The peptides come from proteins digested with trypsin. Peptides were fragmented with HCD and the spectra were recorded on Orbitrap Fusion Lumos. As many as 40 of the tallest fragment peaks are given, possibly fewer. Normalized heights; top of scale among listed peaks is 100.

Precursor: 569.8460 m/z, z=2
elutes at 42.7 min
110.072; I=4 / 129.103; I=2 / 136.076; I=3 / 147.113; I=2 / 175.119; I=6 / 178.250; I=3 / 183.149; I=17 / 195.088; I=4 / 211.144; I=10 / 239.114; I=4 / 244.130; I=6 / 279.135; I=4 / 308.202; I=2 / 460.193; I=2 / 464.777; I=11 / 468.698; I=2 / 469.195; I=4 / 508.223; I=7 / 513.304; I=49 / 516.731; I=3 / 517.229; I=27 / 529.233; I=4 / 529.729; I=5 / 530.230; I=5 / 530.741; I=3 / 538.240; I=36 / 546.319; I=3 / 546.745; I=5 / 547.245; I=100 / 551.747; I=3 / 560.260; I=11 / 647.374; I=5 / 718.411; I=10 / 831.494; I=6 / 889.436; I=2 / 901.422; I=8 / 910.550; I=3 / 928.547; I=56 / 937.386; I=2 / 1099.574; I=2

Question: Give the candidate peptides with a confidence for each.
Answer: LPPLATGQTLK
Confidence: 99%

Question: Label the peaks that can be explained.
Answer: 928.547 = y9, 513.304 = y10++, 183.149 = a2, 464.777 = y9++, 718.411 = y7, 211.144 = b2, 831.494 = y8, 647.374 = y6, 147.113 = y1, 129.103 = y1-H2O